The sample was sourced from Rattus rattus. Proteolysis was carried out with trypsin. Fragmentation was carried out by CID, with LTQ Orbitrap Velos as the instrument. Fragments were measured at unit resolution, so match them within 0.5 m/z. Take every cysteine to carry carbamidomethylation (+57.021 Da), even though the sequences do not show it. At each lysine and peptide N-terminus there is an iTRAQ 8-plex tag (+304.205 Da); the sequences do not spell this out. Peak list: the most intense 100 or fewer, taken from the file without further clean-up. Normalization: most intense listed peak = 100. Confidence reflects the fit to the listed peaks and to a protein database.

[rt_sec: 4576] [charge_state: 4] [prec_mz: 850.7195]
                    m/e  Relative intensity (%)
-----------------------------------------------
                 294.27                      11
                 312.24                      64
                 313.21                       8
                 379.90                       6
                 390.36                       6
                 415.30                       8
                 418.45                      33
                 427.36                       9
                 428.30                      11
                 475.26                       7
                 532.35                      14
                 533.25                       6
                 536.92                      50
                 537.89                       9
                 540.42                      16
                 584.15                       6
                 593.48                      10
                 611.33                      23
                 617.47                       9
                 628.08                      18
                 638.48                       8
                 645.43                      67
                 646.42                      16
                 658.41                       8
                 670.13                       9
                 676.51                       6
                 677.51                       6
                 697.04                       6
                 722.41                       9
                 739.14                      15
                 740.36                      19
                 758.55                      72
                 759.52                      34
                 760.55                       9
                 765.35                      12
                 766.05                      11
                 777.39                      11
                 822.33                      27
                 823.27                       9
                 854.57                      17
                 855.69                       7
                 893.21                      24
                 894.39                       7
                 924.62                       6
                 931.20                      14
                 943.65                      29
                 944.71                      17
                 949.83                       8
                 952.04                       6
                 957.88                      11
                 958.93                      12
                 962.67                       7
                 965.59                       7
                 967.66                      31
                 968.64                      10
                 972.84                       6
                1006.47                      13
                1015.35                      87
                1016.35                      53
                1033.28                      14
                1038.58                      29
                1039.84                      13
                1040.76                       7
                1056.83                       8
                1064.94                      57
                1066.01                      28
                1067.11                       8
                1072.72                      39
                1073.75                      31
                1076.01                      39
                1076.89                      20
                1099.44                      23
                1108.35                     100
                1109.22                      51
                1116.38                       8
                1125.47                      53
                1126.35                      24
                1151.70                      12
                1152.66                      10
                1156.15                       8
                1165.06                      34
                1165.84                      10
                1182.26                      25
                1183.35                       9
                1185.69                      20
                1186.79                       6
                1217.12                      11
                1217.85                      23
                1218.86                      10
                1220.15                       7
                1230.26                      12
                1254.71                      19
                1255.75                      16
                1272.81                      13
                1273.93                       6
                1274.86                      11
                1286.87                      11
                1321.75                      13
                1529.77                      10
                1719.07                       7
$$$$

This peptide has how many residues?
It has 30 residues.

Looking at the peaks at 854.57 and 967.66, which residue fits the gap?
Here the gap is 113.09, a match for leucine or isoleucine (L/I) with its residue mass of 113.08.

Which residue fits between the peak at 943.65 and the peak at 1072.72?
The step is 129.07; glutamate (E) has residue mass 129.04 and matches it.

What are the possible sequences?
IGGILANELSVDEAALHAAVIAINEAIDHR (very strong, 99%)

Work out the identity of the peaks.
[(312.24, "y2"), (427.36, "y3"), (540.42, "y4"), (611.33, "y5"), (740.36, "y6"), (854.57, "y7"), (967.66, "y8"), (1038.58, "y9"), (1151.70, "y10"), (697.04, "y13^2"), (1529.77, "y14"), (822.33, "y15^2"), (893.21, "y17^2"), (957.88, "y18^2"), (1015.35, "y19^2"), (1064.94, "y20^2"), (1108.35, "y21^2"), (739.14, "y21^3"), (1165.06, "y22^2"), (418.45, "b1"), (532.35, "b3"), (645.43, "b4"), (758.55, "b5"), (379.90, "b5^2"), (943.65, "b7"), (1072.72, "b8"), (536.92, "b8^2"), (1185.69, "b9"), (1272.81, "b10"), (1125.47, "b20^2"), (1217.12, "b22^2"), (294.27, "y2-H2O"), (722.41, "y6-H2O"), (1220.15, "y23-H2O^2"), (1254.71, "b10-H2O"), (1116.38, "b20-H2O^2"), (390.36, "a1"), (617.47, "a4"), (1076.01, "b19^2 or b29^3"), (533.25, "b3 iso1"), (646.42, "b4 iso1"), (759.52, "b5 iso1"), (855.69, "y7 iso1"), (944.71, "b7 iso1"), (968.64, "y8 iso1"), (1073.75, "b8 iso1"), (1152.66, "y10 iso1"), (1186.79, "b9 iso1")]

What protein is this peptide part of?
IQ motif containing GTPase activating protein 1 (Iqgap1, A0A8I6AJK7, Rattus norvegicus), residues 321 to 350.